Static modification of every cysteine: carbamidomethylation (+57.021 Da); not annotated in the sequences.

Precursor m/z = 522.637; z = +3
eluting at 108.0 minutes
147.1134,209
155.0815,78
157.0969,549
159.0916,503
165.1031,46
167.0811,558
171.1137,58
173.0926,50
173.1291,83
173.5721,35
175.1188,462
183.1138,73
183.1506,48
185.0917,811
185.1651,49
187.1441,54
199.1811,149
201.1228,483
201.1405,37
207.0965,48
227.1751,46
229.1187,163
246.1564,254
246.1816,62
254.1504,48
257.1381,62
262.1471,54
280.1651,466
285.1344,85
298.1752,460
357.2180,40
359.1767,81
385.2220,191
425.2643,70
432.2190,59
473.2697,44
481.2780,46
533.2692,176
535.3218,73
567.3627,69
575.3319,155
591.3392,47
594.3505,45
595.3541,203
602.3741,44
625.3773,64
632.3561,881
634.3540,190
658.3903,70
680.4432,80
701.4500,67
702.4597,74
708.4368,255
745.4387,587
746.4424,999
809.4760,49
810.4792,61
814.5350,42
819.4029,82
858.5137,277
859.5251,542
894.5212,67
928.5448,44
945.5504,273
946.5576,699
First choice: ERVPILWHFLQK
Conf.: highly likely, 90%
Other contenders: nothing close
Formula: C76H116N20O16 | Theoretical neutral mass: 1564.8878 Da | Intensity explained: 20% | Cleavages seen: 6 of 11 | Source protein: E3 ubiquitin-protein ligase RNF213 (RNF213, Q63HN8) | Protein's organism: Homo sapiens | Precursor neutral mass: 1564.889 Da | Order not fixed by the main ion series: E1-V3, P4-I5, F9-Q11
Peak labels: 147.1134 -> y(1); 159.0916 -> Imm-W; 357.2180 -> a(3); 385.2220 -> b(3); 535.3218 -> y(4); 567.3627 -> a(5); 591.3392 -> y(9)^2; 595.3541 -> b(5); 632.3561 -> y(10)-NH3^2; 680.4432 -> a(6); 708.4368 -> b(6); 894.5212 -> b(7)

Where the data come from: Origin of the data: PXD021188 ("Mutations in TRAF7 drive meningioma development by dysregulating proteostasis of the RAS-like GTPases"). Source organism: Homo sapiens. The sample: material: primary meningeal cells; extract: tryptic digest, total proteome. Enzymatic digestion was performed using trypsin. The mass spectrometer was Q Exactive HF.